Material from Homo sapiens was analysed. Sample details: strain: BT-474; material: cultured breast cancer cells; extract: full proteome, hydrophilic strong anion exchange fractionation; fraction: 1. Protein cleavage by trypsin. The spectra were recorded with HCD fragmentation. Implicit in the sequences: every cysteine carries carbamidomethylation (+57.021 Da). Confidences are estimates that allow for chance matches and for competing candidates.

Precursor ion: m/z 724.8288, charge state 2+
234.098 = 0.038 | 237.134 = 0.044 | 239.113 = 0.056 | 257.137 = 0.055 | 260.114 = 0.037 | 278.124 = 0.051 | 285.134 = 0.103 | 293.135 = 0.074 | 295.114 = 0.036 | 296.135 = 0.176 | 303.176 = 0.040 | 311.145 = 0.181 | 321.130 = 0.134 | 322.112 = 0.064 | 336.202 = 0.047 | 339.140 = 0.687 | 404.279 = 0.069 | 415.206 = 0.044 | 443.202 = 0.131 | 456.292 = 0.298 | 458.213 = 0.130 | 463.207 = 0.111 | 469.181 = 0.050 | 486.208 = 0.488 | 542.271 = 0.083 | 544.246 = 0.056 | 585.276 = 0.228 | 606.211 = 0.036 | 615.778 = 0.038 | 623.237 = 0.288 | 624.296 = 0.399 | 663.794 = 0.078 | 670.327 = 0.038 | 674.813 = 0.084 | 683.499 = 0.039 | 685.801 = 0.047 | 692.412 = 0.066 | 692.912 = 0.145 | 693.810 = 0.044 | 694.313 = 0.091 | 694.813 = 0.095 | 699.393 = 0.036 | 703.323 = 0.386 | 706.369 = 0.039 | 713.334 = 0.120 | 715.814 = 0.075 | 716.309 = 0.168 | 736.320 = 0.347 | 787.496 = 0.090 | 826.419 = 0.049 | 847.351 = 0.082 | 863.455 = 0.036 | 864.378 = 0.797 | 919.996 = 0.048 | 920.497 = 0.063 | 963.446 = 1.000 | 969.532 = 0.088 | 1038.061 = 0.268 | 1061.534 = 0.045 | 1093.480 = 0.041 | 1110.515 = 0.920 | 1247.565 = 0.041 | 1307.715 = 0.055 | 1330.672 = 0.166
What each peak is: y2 303.176, y3 463.207, y4 623.237, y5 736.320, y6 864.378, y7 963.446, y8 1110.515, y9 1247.565, y9++ 624.296, y10++ 674.813, b3 339.140, b4 486.208, b5 585.276, b6 713.334, b7 826.419, y4-NH3 606.211, y6-NH3 847.351, y8-NH3 1093.480, y9-NH3++ 615.778, b3-H2O 321.130, a3 311.145, a4 458.213, precursor-NH3++ 716.309, int(TH) 239.113, int(HF-CO) 257.137, int(HF) 285.134
Proposed sequence: [Carbamyl]-GTHFVQLCCQR
Probability: 0.99
Theoretical neutral mass: 1447.6449 Da; Share of listed intensity explained: 66%; Bond coverage: 9 of 10; Measured neutral mass: 1447.643 Da